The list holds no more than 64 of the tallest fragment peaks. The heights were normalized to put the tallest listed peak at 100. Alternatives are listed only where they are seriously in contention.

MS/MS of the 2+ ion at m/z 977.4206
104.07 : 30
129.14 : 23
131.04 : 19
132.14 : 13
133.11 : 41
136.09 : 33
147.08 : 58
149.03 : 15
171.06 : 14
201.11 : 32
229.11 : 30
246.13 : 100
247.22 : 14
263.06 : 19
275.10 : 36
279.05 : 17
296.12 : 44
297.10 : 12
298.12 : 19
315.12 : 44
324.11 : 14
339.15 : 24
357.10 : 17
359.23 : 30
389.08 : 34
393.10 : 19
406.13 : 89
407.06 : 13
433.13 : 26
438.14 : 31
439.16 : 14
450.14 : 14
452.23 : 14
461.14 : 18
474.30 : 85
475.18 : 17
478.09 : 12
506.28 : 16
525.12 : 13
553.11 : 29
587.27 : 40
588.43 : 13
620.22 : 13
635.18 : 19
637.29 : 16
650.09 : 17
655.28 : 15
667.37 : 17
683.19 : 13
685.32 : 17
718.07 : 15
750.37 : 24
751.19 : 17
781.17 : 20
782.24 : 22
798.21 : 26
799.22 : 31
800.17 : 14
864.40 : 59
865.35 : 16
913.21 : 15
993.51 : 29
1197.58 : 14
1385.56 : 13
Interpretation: MNC(+57.02)YNDYENYIDIVK
How sure: secure
PTMs: carbamidomethylation on C3
Monoisotopic mass: 1952.8285 Da
Backbone bonds with an ion: 12 of 14
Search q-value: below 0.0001
Protein: Polynucleotide 5'-hydroxyl-kinase NOL9 (Nol9, Q3TZX8)
Location: 393-407
Species: Mus musculus
Observed mass: 1952.827 Da
Order not fixed by the main ion series: M1-C3
Peak assignments:
104.07 : 30 <none>
129.14 : 23 <y1-H2O>
131.04 : 19 <none>
132.14 : 13 <none>
133.11 : 41 <none>
136.09 : 33 <imm(Y)>
147.08 : 58 <y1>
149.03 : 15 <none>
171.06 : 14 <none>
201.11 : 32 <none>
229.11 : 30 <b2-NH3 or y2-NH3>
246.13 : 100 <y2>
247.22 : 14 <none>
263.06 : 19 <none>
275.10 : 36 <none>
279.05 : 17 <none>
296.12 : 44 <none>
297.10 : 12 <none>
298.12 : 19 <none>
315.12 : 44 <none>
324.11 : 14 <none>
339.15 : 24 <none>
357.10 : 17 <none>
359.23 : 30 <y3>
389.08 : 34 <b3-NH3>
393.10 : 19 <none>
406.13 : 89 <b3>
407.06 : 13 <b3 isotope>
433.13 : 26 <none>
438.14 : 31 <none>
439.16 : 14 <none>
450.14 : 14 <none>
452.23 : 14 <none>
461.14 : 18 <none>
474.30 : 85 <y4>
475.18 : 17 <y4 isotope>
478.09 : 12 <none>
506.28 : 16 <none>
525.12 : 13 <none>
553.11 : 29 <none>
587.27 : 40 <y5>
588.43 : 13 <y5 isotope>
620.22 : 13 <none>
635.18 : 19 <none>
637.29 : 16 <none>
650.09 : 17 <none>
655.28 : 15 <a5>
667.37 : 17 <none>
683.19 : 13 <b5>
685.32 : 17 <none>
718.07 : 15 <none>
750.37 : 24 <y6>
751.19 : 17 <none>
781.17 : 20 <b6-NH3>
782.24 : 22 <none>
798.21 : 26 <b6>
799.22 : 31 <none>
800.17 : 14 <none>
864.40 : 59 <y7>
865.35 : 16 <y7 isotope>
913.21 : 15 <none>
993.51 : 29 <y8>
1197.58 : 14 <none>
1385.56 : 13 <y11>

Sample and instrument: Sampled organism(s): Mus musculus. Conditions of this sample: material: foetal testis; time: embryonic day 16.5; genotype: Spocd1 HA-tagged (Spocd1HA/+); treatment: benzonase; extract: anti-HA immunoprecipitation. The protein sample was treated with trypsin for digestion. Instrument = Orbitrap Fusion Lumos; fragmentation = HCD. Fragment masses are of low resolution, good to about 0.5 m/z.